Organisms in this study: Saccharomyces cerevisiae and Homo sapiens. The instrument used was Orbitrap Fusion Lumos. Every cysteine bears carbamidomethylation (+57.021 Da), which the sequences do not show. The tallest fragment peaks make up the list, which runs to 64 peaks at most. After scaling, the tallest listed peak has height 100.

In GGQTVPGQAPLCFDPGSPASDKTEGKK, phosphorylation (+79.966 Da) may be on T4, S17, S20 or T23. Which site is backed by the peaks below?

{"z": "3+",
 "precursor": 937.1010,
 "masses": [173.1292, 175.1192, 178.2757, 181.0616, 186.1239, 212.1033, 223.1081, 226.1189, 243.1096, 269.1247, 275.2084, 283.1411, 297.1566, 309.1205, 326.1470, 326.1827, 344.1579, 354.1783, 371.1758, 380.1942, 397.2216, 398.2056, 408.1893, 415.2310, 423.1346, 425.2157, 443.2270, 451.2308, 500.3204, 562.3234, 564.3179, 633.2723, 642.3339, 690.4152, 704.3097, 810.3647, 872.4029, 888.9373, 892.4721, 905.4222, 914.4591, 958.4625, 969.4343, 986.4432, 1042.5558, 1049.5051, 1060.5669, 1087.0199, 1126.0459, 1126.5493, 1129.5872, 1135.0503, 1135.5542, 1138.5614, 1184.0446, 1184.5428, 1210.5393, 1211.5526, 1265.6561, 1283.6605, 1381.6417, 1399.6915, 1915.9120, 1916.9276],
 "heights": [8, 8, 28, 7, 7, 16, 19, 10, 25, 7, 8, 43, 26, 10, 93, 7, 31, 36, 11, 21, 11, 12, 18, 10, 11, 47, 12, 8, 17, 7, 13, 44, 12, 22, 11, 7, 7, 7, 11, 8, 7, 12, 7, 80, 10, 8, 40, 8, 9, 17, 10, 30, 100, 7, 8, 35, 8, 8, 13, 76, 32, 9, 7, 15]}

Position of the modification: S17. Written out: GGQTVPGQAPLCFDPGS[+79.9663]PASDKTEGKK. What is seen for y8 at 892.4721 and y10 at 1060.5669 fits S17 and does not fit S20. The ions y6 at 690.4152, y8 at 892.4721 and y10 at 1060.5669 fit S17 and not T23. The ion evidence from b4 at 344.1579, b5 at 443.2270 and y13 at 1381.6417 matches a modified S17 and not a modification on T4.

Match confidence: 0.99
Fragment annotation: 186.12 [internal GK] | 243.11 [b3] | 275.21 [y2] | 283.14 [internal PGQ] | 297.16 [internal QAP] | 326.15 [b4-H2O] | 344.16 [b4] | 354.18 [internal PGQA] | 371.18 [internal PLC] | 415.23 [a5] | 423.13 [internal CFD] | 425.22 [b5-H2O] | 443.23 [b5] | 451.23 [internal PGQAP] | 562.32 [y5] | 564.32 [internal PGQAPL] | 633.27 [internal PLCFD] | 642.33 [y13-H3PO4(2+)] | 690.42 [y6] | 892.47 [y8] | 958.46 [y18-H3PO4(2+)] | 1042.56 [y10-H2O] | 1060.57 [y10] | 1129.59 [y11-H3PO4] | 1135.05 [y22-H3PO4(2+)] | 1184.04 [y22(2+)] | 1210.54 [y11-NH3] | 1211.55 [y11-NH3 isotope] | 1283.66 [y13-H3PO4] | 1381.64 [y13]